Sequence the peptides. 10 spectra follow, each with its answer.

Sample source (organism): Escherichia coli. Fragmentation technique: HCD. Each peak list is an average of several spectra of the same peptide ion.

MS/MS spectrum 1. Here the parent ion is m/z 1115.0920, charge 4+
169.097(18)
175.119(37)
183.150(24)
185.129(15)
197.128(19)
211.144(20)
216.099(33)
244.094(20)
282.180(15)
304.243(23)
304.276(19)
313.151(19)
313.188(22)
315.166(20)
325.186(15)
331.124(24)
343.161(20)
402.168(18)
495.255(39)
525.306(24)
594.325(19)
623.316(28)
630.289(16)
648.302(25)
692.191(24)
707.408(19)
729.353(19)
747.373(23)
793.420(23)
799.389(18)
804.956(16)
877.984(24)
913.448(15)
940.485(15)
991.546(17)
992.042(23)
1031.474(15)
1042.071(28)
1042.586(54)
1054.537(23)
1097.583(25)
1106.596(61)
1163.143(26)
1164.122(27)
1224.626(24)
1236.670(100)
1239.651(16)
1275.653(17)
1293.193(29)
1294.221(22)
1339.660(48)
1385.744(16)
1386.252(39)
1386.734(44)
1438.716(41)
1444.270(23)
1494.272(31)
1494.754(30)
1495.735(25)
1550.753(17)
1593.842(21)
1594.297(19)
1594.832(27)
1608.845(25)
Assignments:
y(1) +R: 175.119
y(17)^2: 877.984
y(19)^2 +NL: 991.546
y(20)^2 +T: 1042.071
y(21)^2 +E: 1106.596
y(22)^2 +L: 1163.143
y(23)^2 +F: 1236.670
y(24)^2 +I: 1293.193
y(26)^2 +GQ: 1385.744
y(30)^2: 1593.842
b(3) +AGD: 244.094
b(4) +V: 343.161
b(7) +SAF: 648.302
b(8) +V: 747.373
y(21)-H2O^2: 1097.583
b(7)-H2O: 630.289
b(8)-H2O: 729.353
a(3): 216.099
a(4): 315.166
internal-PTN: 313.151
internal-TDGQ: 402.168
internal-PTNVI: 525.306
y(19)^2 iso1: 992.042
y(20)^2 iso1: 1042.586
y(26)^2 iso1: 1386.252
y(26)^2 iso2: 1386.734
Leading candidate: AGDVSAFVPTNVISITDGQIFLETNLFNAGIRPAVNPGISVSR
Match confidence: fairly high
Modifications: none
Share of listed intensity explained: 48%
Order not fixed by the main ion series: A1-D3, S5-F7, P9-I13, S14-D17, G18-Q19, N25-L26, F27-S42

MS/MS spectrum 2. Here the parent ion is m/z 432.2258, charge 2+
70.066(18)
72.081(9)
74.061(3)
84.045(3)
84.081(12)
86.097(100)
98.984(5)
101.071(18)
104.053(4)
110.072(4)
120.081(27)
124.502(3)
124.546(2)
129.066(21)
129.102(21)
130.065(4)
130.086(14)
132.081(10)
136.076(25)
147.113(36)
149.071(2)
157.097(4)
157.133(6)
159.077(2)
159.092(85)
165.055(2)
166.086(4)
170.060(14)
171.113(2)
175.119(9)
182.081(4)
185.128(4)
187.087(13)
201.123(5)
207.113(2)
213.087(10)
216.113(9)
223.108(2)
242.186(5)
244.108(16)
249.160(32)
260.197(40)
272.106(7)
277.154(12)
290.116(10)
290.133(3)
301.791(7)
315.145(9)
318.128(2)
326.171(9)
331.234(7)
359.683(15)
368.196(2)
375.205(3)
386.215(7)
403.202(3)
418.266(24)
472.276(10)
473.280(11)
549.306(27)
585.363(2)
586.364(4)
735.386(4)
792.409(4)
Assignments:
y(1) +K: 147.113
y(2) +L: 260.197
y(3) +A: 331.234
y(4) +S: 418.266
y(5) +M: 549.306
y(6) +W: 735.386
y(6)^2: 368.196
y(7) +G: 792.409
b(2) +AG: 129.066
b(3) +W: 315.145
y(1)-H2O: 129.102
y(1)-NH3: 130.086
y(2)-H2O: 242.186
y(4)-NH3^2: 201.123
y(6)-NH3^2: 359.683
a(2): 101.071
internal-AL-CO: 157.133
internal-SA: 159.077
internal-AL: 185.128
internal-GW-CO: 216.113
internal-GW: 244.108
internal-MSA-H2O: 272.106
internal-MSA: 290.116
internal-WM-CO: 290.133
internal-WM: 318.128
internal-MSAL: 403.202
imm K-NH3: 84.081
imm L/I: 86.097
imm M: 104.053
imm W: 159.092
Leading candidate: AGWMSALK
Match confidence: high
Modifications: none
Share of listed intensity explained: 65%
Order not fixed by the main ion series: none

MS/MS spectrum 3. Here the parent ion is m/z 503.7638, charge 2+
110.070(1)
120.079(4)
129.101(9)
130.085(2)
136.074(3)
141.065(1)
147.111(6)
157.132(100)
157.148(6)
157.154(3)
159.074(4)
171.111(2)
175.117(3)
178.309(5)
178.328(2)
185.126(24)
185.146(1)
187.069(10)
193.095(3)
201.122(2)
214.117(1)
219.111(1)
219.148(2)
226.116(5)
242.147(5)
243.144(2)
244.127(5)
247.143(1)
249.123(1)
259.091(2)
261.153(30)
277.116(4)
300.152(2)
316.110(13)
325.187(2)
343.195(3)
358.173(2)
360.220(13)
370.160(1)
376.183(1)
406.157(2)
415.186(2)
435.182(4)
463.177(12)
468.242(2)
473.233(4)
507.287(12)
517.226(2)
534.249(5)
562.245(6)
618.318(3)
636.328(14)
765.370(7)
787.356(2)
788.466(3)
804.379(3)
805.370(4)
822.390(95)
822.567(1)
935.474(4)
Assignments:
y(1) +K: 147.111
y(2) +N: 261.153
y(3) +V: 360.220
y(4) +F: 507.287
y(5) +E: 636.328
y(6) +E: 765.370
y(7) +G: 822.390
y(8) +L: 935.474
y(8)^2: 468.242
b(2) +AL: 185.126
b(3) +G: 242.147
y(1)-H2O: 129.101
y(1)-NH3: 130.085
y(2)-H2O: 243.144
y(2)-NH3: 244.127
y(3)-NH3: 343.195
y(5)-H2O: 618.318
y(7)-H2O: 804.379
y(7)-NH3: 805.370
a(2): 157.132
internal-GE-CO: 159.074
internal-LG: 171.111
internal-GE: 187.069
internal-VN: 214.117
internal-FV-CO: 219.148
internal-FV: 247.143
internal-EF-CO: 249.123
internal-EE: 259.091
internal-EF: 277.116
internal-LGE: 300.152
internal-GEE: 316.110
internal-EFV-H2O: 358.173
internal-EFV: 376.183
internal-EEF: 406.157
internal-GEEF: 463.177
imm F: 120.079
Leading candidate: ALGEEFVNK
Match confidence: high
Modifications: none
Share of listed intensity explained: 85%
Order not fixed by the main ion series: none

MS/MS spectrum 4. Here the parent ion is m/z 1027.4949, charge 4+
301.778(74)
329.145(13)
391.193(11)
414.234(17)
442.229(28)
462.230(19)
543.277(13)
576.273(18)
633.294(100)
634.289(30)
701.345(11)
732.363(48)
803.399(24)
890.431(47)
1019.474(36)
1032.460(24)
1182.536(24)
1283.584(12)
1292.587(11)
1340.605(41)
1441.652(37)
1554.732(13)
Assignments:
y(3) +ESR: 391.193
y(4) +A: 462.230
y(5) +N: 576.273
y(6) +G: 633.294
y(7) +V: 732.363
y(8) +A: 803.399
y(9) +S: 890.431
y(10) +E: 1019.474
y(11) +Y: 1182.536
y(12) +T: 1283.584
y(13) +G: 1340.605
y(14) +T: 1441.652
y(15) +L: 1554.732
b(4): 329.145
b(5) +I: 442.229
b(6) +T: 543.277
b(8) +GT: 701.345
b(12): 1292.587
a(5): 414.234
y(6) iso1: 634.289
Leading candidate: AEAGITGTWYNQLGSTFIVTAGADGALTGTYESAVGNAESR
Match confidence: fairly high
Modifications: none
Share of listed intensity explained: 85%
Order not fixed by the main ion series: A1-G4, G7-T8, W9-Q12, L13-A26, E39-R41

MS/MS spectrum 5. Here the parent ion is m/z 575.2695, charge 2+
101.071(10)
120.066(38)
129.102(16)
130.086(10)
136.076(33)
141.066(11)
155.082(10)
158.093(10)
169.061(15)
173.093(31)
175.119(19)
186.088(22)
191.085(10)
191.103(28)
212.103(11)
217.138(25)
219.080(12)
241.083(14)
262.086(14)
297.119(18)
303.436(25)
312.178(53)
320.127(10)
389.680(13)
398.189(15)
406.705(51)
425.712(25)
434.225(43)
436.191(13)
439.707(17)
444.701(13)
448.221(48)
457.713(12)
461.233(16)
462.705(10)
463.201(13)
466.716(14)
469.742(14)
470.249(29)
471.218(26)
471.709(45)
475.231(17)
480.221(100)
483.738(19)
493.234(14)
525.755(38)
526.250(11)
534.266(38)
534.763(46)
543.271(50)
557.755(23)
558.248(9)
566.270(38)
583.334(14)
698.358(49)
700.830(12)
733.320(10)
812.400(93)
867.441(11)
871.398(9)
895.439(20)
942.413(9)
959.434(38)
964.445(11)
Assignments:
y(1) +T: 120.066
y(2) +A: 191.103
y(8): 964.445
b(2) +AN: 186.088
b(4) +QR: 470.249
b(5) +L: 583.334
b(6) +D: 698.358
b(7) +N: 812.400
b(7)^2: 406.705
b(8) +M(ox): 959.434
b(8)^2: 480.221
y(2)-H2O: 173.093
y(3)-H2O: 320.127
b(2)-NH3: 169.061
b(3)-NH3: 297.119
b(7)-NH3^2: 398.189
b(8)-CH4SO: 895.439
b(8)-NH3: 942.413
b(8)-H2O^2: 471.218
b(8)-NH3^2: 471.709
a(2): 158.093
parent-CH4SO^2: 543.271
parent-H2O^2: 566.270
internal-M(ox)A-CO: 191.085
internal-M(ox)A: 219.080
internal-NM(ox): 262.086
imm Q: 101.071
Leading candidate: ANQRLDNM(ox)AT
Match confidence: high
Modifications: oxidation on M8
Share of listed intensity explained: 52%
Order not fixed by the main ion series: A1-N2, Q3-R4

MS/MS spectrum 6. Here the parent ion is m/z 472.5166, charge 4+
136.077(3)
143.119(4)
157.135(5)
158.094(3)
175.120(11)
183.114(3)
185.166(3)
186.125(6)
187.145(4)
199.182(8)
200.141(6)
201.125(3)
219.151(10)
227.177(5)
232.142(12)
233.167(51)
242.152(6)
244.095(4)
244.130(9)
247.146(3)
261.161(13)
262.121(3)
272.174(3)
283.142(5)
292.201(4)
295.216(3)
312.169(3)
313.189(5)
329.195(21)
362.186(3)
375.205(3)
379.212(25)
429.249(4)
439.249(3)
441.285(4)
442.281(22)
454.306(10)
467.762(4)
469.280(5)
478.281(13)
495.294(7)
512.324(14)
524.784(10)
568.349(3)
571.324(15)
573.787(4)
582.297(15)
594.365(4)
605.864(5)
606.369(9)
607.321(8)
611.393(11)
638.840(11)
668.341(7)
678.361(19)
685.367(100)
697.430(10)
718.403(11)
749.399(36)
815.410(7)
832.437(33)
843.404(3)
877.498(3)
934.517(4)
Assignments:
y(1) +R: 175.120
y(2) +G: 232.142
y(3) +F: 379.212
y(4) +V: 478.281
y(5) +E: 607.321
y(6) +A: 678.361
y(7) +A: 749.399
y(7)^2: 375.205
y(8) +K: 877.498
y(8)^2: 439.249
y(9) +G: 934.517
y(9)^2: 467.762
y(10)^2 +N: 524.784
y(11)^2 +D: 582.297
y(12)^2 +L: 638.840
b(2) +AK: 200.141
b(4) +LQ: 441.285
b(5) +A: 512.324
b(6) +V: 611.393
y(1)-NH3: 158.094
y(3)-NH3: 362.186
y(11)-NH3^2: 573.787
b(2)-NH3: 183.114
b(3)-H2O: 295.216
b(5)-NH3: 495.294
b(6)-NH3: 594.365
internal-LQA: 313.189
Leading candidate: AKLQAVLDNGKAAEVFGR
Match confidence: high
Modifications: none
Share of listed intensity explained: 37%
Order not fixed by the main ion series: A1-K2, L3-Q4

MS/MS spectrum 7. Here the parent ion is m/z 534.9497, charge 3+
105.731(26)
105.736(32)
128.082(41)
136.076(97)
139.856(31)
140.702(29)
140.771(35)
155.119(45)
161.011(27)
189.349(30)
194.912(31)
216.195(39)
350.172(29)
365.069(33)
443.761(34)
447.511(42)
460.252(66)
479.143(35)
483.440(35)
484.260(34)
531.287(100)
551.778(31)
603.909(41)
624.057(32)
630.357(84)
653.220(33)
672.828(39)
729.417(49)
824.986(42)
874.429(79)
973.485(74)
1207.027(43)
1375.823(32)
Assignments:
y(4): 460.252
y(5) +A: 531.287
y(6) +V: 630.357
y(7) +V: 729.417
b(9): 874.429
b(10) +V: 973.485
Leading candidate: AGEQGRGFAVVAGEVR
Match confidence: fairly high
Modifications: none
Share of listed intensity explained: 31%
Order not fixed by the main ion series: A1-A9, G13-R16

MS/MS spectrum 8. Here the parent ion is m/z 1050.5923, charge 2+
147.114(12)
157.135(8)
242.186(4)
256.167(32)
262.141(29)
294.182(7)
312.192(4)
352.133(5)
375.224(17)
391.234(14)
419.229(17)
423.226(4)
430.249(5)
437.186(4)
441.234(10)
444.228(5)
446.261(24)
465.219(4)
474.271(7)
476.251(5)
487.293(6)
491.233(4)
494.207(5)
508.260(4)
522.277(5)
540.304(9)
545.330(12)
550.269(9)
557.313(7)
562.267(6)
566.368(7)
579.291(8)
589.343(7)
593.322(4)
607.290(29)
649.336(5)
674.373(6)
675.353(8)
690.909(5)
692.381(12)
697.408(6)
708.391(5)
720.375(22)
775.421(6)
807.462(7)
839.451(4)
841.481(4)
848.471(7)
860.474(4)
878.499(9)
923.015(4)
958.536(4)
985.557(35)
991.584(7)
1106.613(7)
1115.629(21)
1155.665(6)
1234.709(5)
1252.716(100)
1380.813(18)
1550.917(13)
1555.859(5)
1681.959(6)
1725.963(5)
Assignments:
y(1) +K: 147.114
y(2) +D: 262.141
y(3) +I: 375.224
y(4) +A: 446.261
y(5) +V: 545.330
y(6) +E: 674.373
y(7) +T: 775.421
y(9) +PL: 985.557
y(11) +GI: 1155.665
y(12) +P: 1252.716
y(13) +K: 1380.813
y(13)^2: 690.909
y(15) +GL: 1550.917
y(16) +M: 1681.959
y(16)^2: 841.481
y(17)^2 +Y: 923.015
y(18)^2 +A: 958.536
b(3) +ALA: 256.167
b(4) +Y: 419.229
b(5) +M: 550.269
b(6) +G: 607.290
b(7) +L: 720.375
b(8) +K: 848.471
b(11) +PGI: 1115.629
b(15): 1555.859
b(17) +VA: 1725.963
y(12)-H2O: 1234.709
a(2): 157.135
a(4): 391.234
a(5): 522.277
a(6): 579.291
a(7): 692.381
internal-LK: 242.186
internal-PLT-H2O: 294.182
internal-PLT: 312.192
internal-YMG: 352.133
internal-MGLK: 430.249
internal-PLTE: 441.234
internal-YMGL: 465.219
internal-PLTEV: 540.304
Leading candidate: ALAYMGLKPGIPLTEVAIDK
Match confidence: high
Modifications: none
Share of listed intensity explained: 80%
Order not fixed by the main ion series: A1-L2, G10-I11, P12-L13

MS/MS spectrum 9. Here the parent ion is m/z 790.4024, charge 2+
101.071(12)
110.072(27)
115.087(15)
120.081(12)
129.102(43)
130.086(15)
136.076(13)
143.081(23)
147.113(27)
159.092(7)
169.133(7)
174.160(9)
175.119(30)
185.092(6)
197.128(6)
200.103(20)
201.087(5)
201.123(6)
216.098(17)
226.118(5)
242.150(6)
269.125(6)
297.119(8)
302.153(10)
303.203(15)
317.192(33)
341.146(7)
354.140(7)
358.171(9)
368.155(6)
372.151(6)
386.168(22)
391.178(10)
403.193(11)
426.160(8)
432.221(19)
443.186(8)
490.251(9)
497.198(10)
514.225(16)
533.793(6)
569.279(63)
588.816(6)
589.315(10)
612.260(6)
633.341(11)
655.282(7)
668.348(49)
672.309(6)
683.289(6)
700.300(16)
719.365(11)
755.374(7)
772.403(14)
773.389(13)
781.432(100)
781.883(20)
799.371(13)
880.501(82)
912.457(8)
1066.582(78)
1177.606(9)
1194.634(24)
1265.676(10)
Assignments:
y(1) +R: 175.119
y(3) +AA: 317.192
y(4) +D: 432.221
y(5) +H: 569.279
y(6) +V: 668.348
y(7) +L: 781.432
y(8) +V: 880.501
y(9) +W: 1066.582
y(9)^2: 533.793
y(10) +Q: 1194.634
y(11) +A: 1265.676
y(11)^2: 633.341
y(13)^2 +GD: 719.365
b(2) +AA: 143.081
b(3) +G: 200.103
b(5) +DA: 386.168
b(6) +Q: 514.225
b(7) +W: 700.300
b(8) +V: 799.371
b(9) +L: 912.457
y(10)-NH3: 1177.606
y(10)-H2O^2: 588.816
y(10)-NH3^2: 589.315
b(4)-H2O: 297.119
b(5)-H2O: 368.155
b(6)-NH3: 497.198
a(2): 115.087
a(5): 358.171
a(7): 672.309
parent-NH3^2: 781.883
internal-GDAQ: 372.151
imm Q: 101.071
imm H: 110.072
imm W: 159.092
Leading candidate: AAGDAQWVLVHDAAR
Match confidence: high
Modifications: none
Share of listed intensity explained: 71%
Order not fixed by the main ion series: none

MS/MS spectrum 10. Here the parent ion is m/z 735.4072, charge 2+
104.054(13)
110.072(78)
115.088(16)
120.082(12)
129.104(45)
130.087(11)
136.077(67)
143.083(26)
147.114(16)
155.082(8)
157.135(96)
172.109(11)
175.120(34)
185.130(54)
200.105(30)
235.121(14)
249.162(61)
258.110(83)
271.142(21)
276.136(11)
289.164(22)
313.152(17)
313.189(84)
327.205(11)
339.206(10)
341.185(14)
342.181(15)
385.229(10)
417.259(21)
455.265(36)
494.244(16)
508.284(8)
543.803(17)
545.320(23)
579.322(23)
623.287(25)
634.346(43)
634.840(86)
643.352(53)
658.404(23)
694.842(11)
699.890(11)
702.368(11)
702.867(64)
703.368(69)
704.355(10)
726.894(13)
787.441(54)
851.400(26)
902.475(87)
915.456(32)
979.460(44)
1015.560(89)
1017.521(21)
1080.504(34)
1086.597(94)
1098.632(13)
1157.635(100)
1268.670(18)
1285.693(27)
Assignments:
y(1) +R: 175.120
y(2) +N: 289.164
y(3) +K: 417.259
y(4) +Q: 545.320
y(5) +L: 658.404
y(6) +E: 787.441
y(7) +D: 902.475
y(8) +L: 1015.560
y(8)^2: 508.284
y(9) +A: 1086.597
y(9)^2: 543.803
y(10) +A: 1157.635
y(10)^2: 579.322
y(11) +Q: 1285.693
y(11)^2: 643.352
y(12)^2 +I: 699.890
b(2) +AI: 185.130
b(3) +Q: 313.189
b(5) +AA: 455.265
y(11)-NH3: 1268.670
y(11)-H2O^2: 634.346
y(11)-NH3^2: 634.840
a(2): 157.135
parent-NH3^2: 726.894
internal-AA-CO: 115.088
internal-AA: 143.083
internal-QA-CO: 172.109
internal-QA: 200.105
internal-QAA: 271.142
Leading candidate: AIQAALDELQKNR
Match confidence: high
Modifications: none
Share of listed intensity explained: 58%
Order not fixed by the main ion series: none